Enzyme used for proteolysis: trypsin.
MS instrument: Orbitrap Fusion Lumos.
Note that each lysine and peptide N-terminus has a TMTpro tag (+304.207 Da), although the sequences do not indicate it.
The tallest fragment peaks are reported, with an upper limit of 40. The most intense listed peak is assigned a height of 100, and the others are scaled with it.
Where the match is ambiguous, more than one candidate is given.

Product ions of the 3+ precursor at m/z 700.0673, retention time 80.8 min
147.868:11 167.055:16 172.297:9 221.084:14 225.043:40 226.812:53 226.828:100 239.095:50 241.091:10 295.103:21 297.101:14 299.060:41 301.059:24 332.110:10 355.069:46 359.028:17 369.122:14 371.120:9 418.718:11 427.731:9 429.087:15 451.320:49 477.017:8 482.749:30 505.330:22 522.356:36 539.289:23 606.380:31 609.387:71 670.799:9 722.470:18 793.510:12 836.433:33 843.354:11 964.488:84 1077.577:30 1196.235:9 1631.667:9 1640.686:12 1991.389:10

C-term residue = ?
Lysine [K].

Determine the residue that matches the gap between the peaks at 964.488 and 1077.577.
Spacing 113.089 -> leucine or isoleucine (L/I), residue mass 113.084.

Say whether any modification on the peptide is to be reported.
Yes, the peptide bears deamidation on N4.

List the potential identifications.
SLTN[Deamidated]DQIVEALSAK (very likely)

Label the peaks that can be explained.
b6 964.49 | y3 609.39 | y1 451.32 | y2 522.36 | b5 836.43 | b3 606.38 | b7 1077.58 | b2 505.33 | y4 722.47 | y5 793.51 | internal TN[Deamidated]D 332.11

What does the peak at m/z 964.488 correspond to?
The ion observed at m/z 964.488 is b6. It represents the first 6 residues (SLTNDQ), charge 1+.

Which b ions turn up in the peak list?
b2, b3, b5, b6 and b7.

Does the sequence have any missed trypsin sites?
None.

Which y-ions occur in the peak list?
y1, y2, y3, y4 and y5.